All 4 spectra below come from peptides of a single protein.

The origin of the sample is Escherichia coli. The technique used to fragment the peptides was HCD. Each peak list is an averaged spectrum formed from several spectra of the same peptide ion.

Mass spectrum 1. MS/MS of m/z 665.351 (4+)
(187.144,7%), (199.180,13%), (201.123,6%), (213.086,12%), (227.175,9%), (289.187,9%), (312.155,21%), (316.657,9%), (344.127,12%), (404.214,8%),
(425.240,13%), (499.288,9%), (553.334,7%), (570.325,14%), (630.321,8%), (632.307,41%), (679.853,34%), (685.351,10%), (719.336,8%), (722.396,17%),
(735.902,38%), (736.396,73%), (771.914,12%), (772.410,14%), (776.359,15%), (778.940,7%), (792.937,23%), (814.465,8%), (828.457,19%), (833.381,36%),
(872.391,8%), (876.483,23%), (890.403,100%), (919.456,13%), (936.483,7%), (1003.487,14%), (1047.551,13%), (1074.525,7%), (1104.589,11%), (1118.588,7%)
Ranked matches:
  KGAELAN[+0.9840]SFKPDVIIALGGGSPMDAAK (99%)
Peak labels:
199.180 internal II-28
201.123 y2-17
213.086 internal PD
227.175 internal II
289.187 y3
312.155 internal PDV
316.657 y6(2+)
344.127 internal PMD
404.214 y4
425.240 internal PDVI
499.288 b5
570.325 b6
630.321 b12(2+)
632.307 y6
679.853 b13(2+)
685.351 b7
719.336 y7
736.396 b14(2+)
776.359 y8
792.937 b15(2+)
828.457 b16(2+)
833.381 y9
872.391 y10-18
876.483 b17-17(2+)
890.403 y10
919.456 b9
1003.487 y11
1047.551 b10
1074.525 y12

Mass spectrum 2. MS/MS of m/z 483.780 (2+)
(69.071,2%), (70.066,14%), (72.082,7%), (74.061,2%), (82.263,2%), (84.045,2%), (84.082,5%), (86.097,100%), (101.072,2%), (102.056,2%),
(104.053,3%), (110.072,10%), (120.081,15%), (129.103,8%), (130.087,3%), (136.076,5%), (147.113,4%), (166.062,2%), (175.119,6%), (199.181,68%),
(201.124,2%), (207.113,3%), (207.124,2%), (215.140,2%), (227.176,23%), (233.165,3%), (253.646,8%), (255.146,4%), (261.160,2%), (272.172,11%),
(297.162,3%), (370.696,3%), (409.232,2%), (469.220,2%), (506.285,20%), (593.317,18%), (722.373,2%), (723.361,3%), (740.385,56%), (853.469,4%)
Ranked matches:
  IIFSPHPR (99%)
Peak labels:
70.066 imm P
86.097 imm L/I
110.072 imm H
120.081 imm F
175.119 y1
199.181 a2
227.176 b2
233.165 internal IF-28
253.646 y4(2+)
255.146 y2-17
261.160 internal IF
272.172 y2
297.162 y5(2+)
370.696 y6(2+)
409.232 y3
469.220 internal FSPH
506.285 y4
593.317 y5
722.373 y6-18
723.361 y6-17
740.385 y6
853.469 y7

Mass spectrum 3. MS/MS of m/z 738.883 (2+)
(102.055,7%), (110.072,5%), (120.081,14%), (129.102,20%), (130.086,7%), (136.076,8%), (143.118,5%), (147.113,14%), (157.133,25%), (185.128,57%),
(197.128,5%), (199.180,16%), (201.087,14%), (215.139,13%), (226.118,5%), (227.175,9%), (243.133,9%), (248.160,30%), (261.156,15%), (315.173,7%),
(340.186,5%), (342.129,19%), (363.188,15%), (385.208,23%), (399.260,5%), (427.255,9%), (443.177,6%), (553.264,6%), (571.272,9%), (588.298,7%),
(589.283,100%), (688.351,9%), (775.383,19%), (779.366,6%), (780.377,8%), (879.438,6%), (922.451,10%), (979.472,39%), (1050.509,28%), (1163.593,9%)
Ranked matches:
  IAELAGFSVPEN[+0.9840]TK (99%)
Peak labels:
102.055 imm E
120.081 imm F
129.102 y1-18
130.086 y1-17
147.113 y1
157.133 a2
185.128 b2
197.128 internal VP
201.087 internal AE
215.139 internal EL-28
243.133 internal EL
248.160 y2
342.129 internal PEN[+0.9840]
363.188 y3
385.208 internal AELA
399.260 a4
427.255 b4
443.177 internal PEN[+0.9840]T
571.272 y5-18
589.283 y5
688.351 y6
775.383 y7
922.451 y8
979.472 y9
1050.509 y10
1163.593 y11

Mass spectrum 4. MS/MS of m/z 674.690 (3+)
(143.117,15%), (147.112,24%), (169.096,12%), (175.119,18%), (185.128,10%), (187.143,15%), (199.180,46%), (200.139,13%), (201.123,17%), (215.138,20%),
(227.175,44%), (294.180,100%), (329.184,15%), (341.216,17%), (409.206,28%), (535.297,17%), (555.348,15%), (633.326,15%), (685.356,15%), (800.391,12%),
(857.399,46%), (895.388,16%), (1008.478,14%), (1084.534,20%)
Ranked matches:
  ILINTPASQGGIGDLYN[+0.9840]FK (99%)
Peak labels:
147.112 y1
169.096 internal PA
199.180 a2
227.175 b2
294.180 y2
329.184 internal INT
341.216 internal LIN
409.206 y3
555.348 b5
685.356 y5
857.399 y7
1084.534 y10

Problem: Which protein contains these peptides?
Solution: Bifunctional aldehyde-alcohol dehydrogenase AdhE (adhE, P0A9Q7).

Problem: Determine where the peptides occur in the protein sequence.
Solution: IIFSPHPR (134-141), IAELAGFSVPENTK (304-317), ILINTPASQGGIGDLYNFK (394-412), KGAELANSFKPDVIIALGGGSPMDAAK (527-553).

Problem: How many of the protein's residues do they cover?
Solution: Residue count: 68 covered of 891 total (8%).